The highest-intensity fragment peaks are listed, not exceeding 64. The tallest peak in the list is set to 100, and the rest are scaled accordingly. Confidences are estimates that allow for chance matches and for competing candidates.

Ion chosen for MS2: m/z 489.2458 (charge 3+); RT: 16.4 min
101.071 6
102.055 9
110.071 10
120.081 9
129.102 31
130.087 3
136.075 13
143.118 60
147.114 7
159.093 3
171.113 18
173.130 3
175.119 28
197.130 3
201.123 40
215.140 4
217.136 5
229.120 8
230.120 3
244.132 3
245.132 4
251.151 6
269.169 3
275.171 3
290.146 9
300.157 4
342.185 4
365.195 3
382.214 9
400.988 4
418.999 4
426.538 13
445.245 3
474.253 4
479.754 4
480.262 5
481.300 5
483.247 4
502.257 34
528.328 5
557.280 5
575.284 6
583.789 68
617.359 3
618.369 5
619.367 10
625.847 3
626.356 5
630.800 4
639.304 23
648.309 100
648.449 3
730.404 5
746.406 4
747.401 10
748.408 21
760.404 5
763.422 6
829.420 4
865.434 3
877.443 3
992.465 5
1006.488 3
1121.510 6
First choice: GLEYGGWRKEDR
How sure: strong
Modified residues: none; Molecular formula: C64H96N20O20; Mass error: +3.1 ppm; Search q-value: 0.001; Observed mass: 1464.716 Da
Peak assignments: 102.055 is E immonium, 136.075 is Y immonium, 143.118 is a(2), 159.093 is W immonium, 171.113 is b(2), 175.119 is y(1), 290.146 is y(2), 300.157 is b(3), 502.257 is y(8)^2, 583.789 is y(9)^2, 639.304 is y(10)-H2O^2, 648.309 is y(10)^2

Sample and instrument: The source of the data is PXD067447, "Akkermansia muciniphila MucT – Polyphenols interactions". Source organism: Akkermansia muciniphila ATCC BAA-835. Protein digestion was performed with trypsin. The mass spectrometer used was Orbitrap Exploris 480, with HCD as the fragmentation method.